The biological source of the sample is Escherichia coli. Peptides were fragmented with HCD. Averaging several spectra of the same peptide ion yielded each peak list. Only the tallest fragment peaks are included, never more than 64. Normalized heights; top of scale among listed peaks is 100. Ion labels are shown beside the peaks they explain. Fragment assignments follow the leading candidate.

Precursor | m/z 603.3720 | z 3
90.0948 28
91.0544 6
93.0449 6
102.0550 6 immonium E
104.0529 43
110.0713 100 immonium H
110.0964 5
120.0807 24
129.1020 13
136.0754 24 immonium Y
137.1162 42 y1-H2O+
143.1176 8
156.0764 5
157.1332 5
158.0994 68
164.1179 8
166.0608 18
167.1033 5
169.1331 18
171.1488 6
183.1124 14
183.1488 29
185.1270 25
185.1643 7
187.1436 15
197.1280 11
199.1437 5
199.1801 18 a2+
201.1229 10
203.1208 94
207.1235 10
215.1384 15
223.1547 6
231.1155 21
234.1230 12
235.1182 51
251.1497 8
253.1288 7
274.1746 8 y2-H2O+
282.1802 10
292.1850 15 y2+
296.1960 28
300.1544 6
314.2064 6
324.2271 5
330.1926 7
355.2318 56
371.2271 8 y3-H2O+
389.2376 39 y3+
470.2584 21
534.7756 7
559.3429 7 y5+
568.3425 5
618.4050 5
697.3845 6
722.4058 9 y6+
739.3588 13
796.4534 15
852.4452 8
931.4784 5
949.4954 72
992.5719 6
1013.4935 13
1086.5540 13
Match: LIK[Label:13C(6)15N(2)]PLLGTLEYGLPHK[Label:13C(6)15N(2)]
Conf.: fairly confident
Modified residues: a heavy SILAC label on K3 and a heavy SILAC label on K16; Molecular formula: C74[13C]12H142N16[15N]4O21; Intensity explained: 23%; Bond coverage: 4 of 15; Taxon: Escherichia coli; Order not fixed by the main ion series: L1-E10, G12-L13, H15-K16